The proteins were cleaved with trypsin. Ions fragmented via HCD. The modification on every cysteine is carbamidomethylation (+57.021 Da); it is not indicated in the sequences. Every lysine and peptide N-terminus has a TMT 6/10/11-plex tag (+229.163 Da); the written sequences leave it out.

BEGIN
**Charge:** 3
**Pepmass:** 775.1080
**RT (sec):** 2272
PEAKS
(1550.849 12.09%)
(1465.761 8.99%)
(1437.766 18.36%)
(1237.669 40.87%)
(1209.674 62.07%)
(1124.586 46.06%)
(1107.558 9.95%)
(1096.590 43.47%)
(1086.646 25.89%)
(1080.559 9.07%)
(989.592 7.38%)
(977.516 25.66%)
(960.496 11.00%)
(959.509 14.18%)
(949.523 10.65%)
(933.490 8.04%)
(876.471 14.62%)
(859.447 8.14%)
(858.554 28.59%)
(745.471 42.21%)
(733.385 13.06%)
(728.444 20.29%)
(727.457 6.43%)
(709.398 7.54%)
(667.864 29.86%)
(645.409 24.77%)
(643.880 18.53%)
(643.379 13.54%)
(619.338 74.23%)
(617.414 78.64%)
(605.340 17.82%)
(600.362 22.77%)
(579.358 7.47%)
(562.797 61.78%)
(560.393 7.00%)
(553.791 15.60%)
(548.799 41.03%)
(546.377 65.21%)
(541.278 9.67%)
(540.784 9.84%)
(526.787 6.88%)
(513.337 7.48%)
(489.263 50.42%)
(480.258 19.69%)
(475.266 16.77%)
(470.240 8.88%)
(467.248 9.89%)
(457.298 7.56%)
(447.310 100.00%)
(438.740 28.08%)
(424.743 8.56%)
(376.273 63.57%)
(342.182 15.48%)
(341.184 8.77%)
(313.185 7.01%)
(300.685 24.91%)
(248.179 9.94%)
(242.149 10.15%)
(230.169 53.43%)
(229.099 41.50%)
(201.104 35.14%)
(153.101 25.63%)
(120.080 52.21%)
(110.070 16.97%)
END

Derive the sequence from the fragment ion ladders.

The precursor ion (m/z 775.1080, charge 3+) has a neutral mass of 2322.302 Da.

y ladder as read from the C-terminus, with water plus a proton (19.018) as the base:
y1 376.273: +357.255 = K(+229.16)
y2 447.310: +71.037 = A
y3 546.377: +99.067 = V
y4 617.414: +71.037 = A
y5 745.471: +128.057 = Q
y6 858.554: +113.083 = L/I
y7 989.592: +131.038 = M
y8 1086.646: +97.054 = P
Difference between MH+ and the last y ion: 1236.66 = an unread stretch

b series | from N-terminus | start H+ (1.007):
b? 600.362: +599.355 = an unread stretch
b? 876.471: +276.109 = a gap that fits E + F (order open)
b? 977.516: +101.045 = T
b? 1124.586: +147.070 = F
b? 1237.669: +113.083 = L/I
b? 1465.761: +228.092 = a gap that fits D + L/I, or E + V, or M + P, or N + N (order open)

Together the steps give <599.355><276.109>TFLPMLQAVAK, with each open stretch written as its mass. Mass does not tell L from I, so L stands for either.

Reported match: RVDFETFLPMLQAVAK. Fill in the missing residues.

599.355: [TMT6plex]-RVD, 599.359 by calculation
276.109: FE, 276.111 by calculation
Total: 2322.318 Da calculated, 2322.302 Da from the precursor.

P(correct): 0.99
Interpreted peaks: 447.310 -> y(2), 617.414 -> y(4), 619.338 -> b(8)^2+, 546.377 -> y(3), 376.273 -> y(1), 1209.674 -> a(8), 562.797 -> b(7)^2+, 230.169 -> whole tag, 120.080 -> imm F, 489.263 -> b(6)^2+, 1124.586 -> b(7), 1096.590 -> a(7), 745.471 -> y(5), 229.099 -> int PM, 1237.669 -> b(8), 201.104 -> int PM-CO, 667.864 -> b(9)^2+, 858.554 -> y(6), 438.740 -> b(5)^2+, 1086.646 -> y(8), 977.516 -> b(6), 300.685 -> b(3)^2+, 600.362 -> b(3), 728.444 -> y(5)-NH3, 480.258 -> b(6)-H2O^2+, 1437.766 -> a(10), 553.791 -> b(7)-H2O^2+, 342.182 -> int LPM, 876.471 -> b(5), 959.509 -> b(6)-H2O, 733.385 -> b(10)^2+, 960.496 -> b(6)-NH3, 949.523 -> a(6), 242.149 -> int LQ, 1107.558 -> b(7)-NH3, 541.278 -> int PMLQA, 1465.761 -> b(10), 470.240 -> int PMLQ, 859.447 -> b(5)-NH3, 989.592 -> y(7), 313.185 -> int LQA